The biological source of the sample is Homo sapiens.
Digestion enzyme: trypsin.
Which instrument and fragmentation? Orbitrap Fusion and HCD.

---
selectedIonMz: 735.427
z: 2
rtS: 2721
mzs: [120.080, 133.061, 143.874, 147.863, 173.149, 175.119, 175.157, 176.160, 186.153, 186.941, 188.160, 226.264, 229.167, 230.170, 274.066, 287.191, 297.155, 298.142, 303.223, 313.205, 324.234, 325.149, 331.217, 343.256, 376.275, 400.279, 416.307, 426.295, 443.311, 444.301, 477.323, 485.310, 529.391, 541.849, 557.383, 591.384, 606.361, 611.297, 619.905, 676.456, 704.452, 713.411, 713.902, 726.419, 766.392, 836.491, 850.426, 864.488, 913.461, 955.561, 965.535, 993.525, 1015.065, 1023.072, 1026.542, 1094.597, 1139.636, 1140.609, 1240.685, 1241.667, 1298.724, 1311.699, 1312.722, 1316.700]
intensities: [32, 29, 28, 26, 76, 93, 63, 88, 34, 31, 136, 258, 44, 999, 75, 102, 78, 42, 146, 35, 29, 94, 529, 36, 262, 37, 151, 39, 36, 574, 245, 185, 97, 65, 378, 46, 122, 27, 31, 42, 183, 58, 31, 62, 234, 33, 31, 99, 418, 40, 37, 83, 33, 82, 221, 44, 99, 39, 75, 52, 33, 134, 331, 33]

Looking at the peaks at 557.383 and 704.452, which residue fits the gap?
gap=147.069; residue=phenylalanine (F); residue mass=147.068

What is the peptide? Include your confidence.
- (+229.16)-TIIFC(+57.02)ETK(+229.16) (0.99)

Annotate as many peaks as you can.
F immonium = 120.080 | cleaved tag = 230.170 | a1 = 303.223 | b1 = 331.217 | y1 = 376.275 | a2 = 416.307 | b2-H2O = 426.295 | b2 = 444.301 | y2 = 477.323 | a3 = 529.391 | b3 = 557.383 | y3 = 606.361 | a4 = 676.456 | b4 = 704.452 | prec-H2O++ = 726.419 | y4 = 766.392 | a5 = 836.491 | b5 = 864.488 | y5 = 913.461 | a6 = 965.535 | b6 = 993.525 | y6 = 1026.542 | y7 = 1139.636